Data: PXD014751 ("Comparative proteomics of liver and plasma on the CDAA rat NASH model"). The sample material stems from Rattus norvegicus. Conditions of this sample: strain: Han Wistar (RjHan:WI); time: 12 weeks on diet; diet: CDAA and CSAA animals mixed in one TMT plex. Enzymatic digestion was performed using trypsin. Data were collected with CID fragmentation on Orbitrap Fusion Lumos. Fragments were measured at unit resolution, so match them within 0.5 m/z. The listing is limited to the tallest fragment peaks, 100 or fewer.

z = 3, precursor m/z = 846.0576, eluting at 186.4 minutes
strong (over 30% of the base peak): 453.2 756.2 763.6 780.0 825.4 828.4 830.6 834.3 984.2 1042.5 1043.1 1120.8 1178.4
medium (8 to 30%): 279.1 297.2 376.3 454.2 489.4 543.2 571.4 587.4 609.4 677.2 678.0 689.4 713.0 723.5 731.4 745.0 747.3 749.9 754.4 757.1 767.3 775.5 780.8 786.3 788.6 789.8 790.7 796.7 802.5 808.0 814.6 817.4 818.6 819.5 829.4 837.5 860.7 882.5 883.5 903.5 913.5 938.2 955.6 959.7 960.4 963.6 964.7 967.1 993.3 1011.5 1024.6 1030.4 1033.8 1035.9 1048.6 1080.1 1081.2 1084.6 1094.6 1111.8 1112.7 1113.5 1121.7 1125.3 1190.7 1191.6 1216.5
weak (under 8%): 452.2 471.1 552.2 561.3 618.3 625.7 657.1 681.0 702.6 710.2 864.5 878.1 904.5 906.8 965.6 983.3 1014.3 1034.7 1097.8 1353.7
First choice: (+229.16)-EALNVFGDDYATEDGTGVRDY
ID confidence: secure
Theoretical neutral mass: 2535.1604 Da | Backbone bonds with an ion: 17 of 20 | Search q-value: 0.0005 | Neutral mass: 2535.151 Da | Termini: one end was not made by the enzyme | Stretches of unproven order: E1-L3, N4-V5
Explained peaks: 279.1 y2-H2O, 297.2 y2, 453.2 y3, 454.2 y3 iso1, 543.2 b3, 552.2 y4, 609.4 y5, 710.2 y6, 713.0 b11²⁺, 731.4 y13²⁺, 756.2 b5, 757.1 b5 iso1, 763.6 b12²⁺, 767.3 y7, 780.0 y14-H2O²⁺, 817.4 y15²⁺, 828.4 b13²⁺, 864.5 y8-H2O, 882.5 y8, 883.5 y8 iso1, 903.5 b6, 904.5 b6 iso1, 955.6 b16-H2O²⁺, 960.4 b7, 964.7 b16²⁺, 984.2 b17-H2O²⁺, 993.3 b17²⁺ or y9-H2O, 1011.5 y9, 1042.5 b18²⁺, 1120.8 b19²⁺, 1178.4 b20²⁺, 1190.7 b9, 1191.6 b9 iso1, 1353.7 b10